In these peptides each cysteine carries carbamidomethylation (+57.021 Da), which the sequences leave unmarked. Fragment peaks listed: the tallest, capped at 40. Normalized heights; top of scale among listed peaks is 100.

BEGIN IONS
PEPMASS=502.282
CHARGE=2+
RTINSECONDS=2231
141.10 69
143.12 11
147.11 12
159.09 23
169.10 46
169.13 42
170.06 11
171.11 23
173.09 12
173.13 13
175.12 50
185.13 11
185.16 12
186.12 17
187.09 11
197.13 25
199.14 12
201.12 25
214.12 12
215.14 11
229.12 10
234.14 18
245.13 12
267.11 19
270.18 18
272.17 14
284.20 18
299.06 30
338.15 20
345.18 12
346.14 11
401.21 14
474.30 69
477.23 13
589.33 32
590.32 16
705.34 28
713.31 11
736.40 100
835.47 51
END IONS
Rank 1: APVFDTVVR
Estimated confidence: confident
Molecular formula: C46H74N12O13 | Theoretical neutral mass: 1002.5498 Da | Intensity explained: 55% | Bonds covered: 5 of 8 | Neutral mass: 1002.549 Da
Ion assignments: 736.40 y6+, 141.10 a2+, 474.30 y4+, 835.47 y7+, 175.12 y1+, 169.10 b2+, 169.13 internal-PV-CO, 589.33 y5+, 201.12 internal-TV, 197.13 internal-PV, 173.13 internal-TV-CO, 199.14 internal-VV

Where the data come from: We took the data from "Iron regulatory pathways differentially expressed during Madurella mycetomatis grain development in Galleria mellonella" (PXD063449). The sample is from Madurella mycetomatis. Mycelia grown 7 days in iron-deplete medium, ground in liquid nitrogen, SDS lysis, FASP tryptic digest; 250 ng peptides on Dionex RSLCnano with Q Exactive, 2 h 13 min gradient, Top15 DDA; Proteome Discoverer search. Experimental condition: strain: MM55; material: mycelia; treatment: iron limitation; time: 7 days; medium: iron-deplete yeast nitrogen base with glucose and glutamine, pH 6.5; extract: SDS lysate, FASP tryptic digest. Proteins were digested with trypsin. The instrument was Q Exactive, and the fragmentation method was HCD.